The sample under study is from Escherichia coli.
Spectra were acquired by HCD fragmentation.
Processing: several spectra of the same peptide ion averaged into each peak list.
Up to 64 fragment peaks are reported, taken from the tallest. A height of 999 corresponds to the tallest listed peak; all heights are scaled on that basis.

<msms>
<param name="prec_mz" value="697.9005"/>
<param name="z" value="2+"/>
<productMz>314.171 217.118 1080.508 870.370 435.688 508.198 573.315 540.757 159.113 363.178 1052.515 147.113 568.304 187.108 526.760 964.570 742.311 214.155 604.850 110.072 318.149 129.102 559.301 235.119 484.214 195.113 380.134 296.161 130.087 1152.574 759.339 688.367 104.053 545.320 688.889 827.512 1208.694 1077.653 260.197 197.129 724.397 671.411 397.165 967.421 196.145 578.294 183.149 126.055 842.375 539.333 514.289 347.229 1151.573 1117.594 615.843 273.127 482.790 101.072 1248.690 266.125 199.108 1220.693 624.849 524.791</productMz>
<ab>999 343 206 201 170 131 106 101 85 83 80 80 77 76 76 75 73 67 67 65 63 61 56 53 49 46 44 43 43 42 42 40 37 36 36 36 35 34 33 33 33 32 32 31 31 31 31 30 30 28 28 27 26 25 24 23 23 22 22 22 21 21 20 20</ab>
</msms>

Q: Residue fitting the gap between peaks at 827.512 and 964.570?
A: Between the peaks lies a gap of 137.058, matching histidine (H), for which the residue mass is 137.059.

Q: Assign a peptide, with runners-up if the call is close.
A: {"SVMLHRPNLSLK": "99%"}

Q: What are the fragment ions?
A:
- 104.053: immonium M
- 110.072: immonium H
- 129.102: y1-H2O
- 130.087: y1-NH3
- 147.113: y1
- 159.113: a2
- 187.108: b2
- 260.197: y2
- 318.149: b3
- 347.229: y3
- 482.790: y8++
- 524.791: b9++
- 539.333: y9++
- 559.301: b10-H2O++
- 604.850: y10++
- 615.843: b11-H2O++
- 624.849: b11++
- 671.411: y6
- 724.397: b6
- 827.512: y7
- 964.570: y8
- 1077.653: y9
- 1117.594: b10-H2O
- 1208.694: y10
- 1220.693: a11
- 1248.690: b11

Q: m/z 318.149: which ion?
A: What appears at m/z 318.149 is b3, namely the first 3 residues (SVM), charge 1+.